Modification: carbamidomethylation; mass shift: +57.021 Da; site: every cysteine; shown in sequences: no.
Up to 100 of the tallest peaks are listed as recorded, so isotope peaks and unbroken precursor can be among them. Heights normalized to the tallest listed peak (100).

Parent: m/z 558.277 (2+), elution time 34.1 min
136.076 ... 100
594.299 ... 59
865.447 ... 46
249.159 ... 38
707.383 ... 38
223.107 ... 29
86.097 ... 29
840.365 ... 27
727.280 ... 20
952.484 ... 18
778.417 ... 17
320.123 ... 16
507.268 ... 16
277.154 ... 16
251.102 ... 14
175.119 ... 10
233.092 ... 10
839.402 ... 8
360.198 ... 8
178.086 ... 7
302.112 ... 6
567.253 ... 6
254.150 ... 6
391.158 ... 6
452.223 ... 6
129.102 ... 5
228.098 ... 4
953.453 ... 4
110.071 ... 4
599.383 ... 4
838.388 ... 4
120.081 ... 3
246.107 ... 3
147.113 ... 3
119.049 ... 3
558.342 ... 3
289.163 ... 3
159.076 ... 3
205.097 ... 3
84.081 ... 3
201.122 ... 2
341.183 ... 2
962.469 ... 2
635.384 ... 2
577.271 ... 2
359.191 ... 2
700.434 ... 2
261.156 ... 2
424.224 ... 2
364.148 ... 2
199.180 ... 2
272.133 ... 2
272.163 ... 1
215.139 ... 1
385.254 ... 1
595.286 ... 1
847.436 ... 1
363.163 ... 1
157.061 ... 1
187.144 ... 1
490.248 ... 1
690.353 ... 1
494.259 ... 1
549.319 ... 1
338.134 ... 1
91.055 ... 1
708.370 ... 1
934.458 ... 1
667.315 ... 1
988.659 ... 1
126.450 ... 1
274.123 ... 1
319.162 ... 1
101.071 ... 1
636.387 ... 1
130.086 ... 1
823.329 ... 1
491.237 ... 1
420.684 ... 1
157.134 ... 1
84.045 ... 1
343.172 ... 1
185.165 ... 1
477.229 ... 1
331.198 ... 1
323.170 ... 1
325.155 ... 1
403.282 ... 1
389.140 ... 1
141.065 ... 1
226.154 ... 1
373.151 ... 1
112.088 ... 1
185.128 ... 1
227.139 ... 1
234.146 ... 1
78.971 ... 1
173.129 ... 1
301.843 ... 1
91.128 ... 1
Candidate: YSSALSFANR [high, 99%]
Modified residues: none | Molecular formula: C49H74N14O16 | Calculated mass: 1114.5407 Da | Intensity explained: 68% | Bonds covered: 9 of 9 | Protein's organism: Sordaria macrospora | Neutral mass: 1114.539 Da
Fragment ions: 86.097 [immonium L/I]; 112.088 [immonium R-NH3]; 120.081 [immonium F]; 136.076 [immonium Y]; 141.065 [int(SA-H2O)]; 157.134 [int(AL-CO)]; 159.076 [int(SA)]; 173.129 [int(LS-CO)]; 175.119 [y1]; 185.128 [int(AL)]; 201.122 [int(LS)]; 223.107 [a2]; 228.098 [int(SSA-H2O)]; 233.092 [b2-H2O]; 246.107 [int(SSA)]; 251.102 [b2]; 254.150 [int(SAL-H2O)]; 272.133 [y2-NH3]; 272.163 [int(SAL)]; 289.163 [y2]; 320.123 [b3-H2O]; 338.134 [b3]; 343.172 [y3-NH3]; 359.191 [int(SSAL)]; 360.198 [y3]; 391.158 [b4-H2O]; 424.224 [y8-H2O 2+]; 507.268 [y4]; 577.271 [y5-NH3]; 594.299 [y5]; 690.353 [y6-NH3]; 707.383 [y6]; 778.417 [y7]; 847.436 [y8-H2O]; 865.447 [y8]; 952.484 [y9]

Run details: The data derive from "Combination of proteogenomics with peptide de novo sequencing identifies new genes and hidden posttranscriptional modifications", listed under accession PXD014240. Sample organism: Sordaria macrospora. Sample conditions: strain: R19027 (wild type); genotype: wild type; genome: PRJNA391581; material: mycelium; time: 7 days; medium: BMM liquid medium; method: trypsin digestion, pH 8. Protein cleavage by trypsin.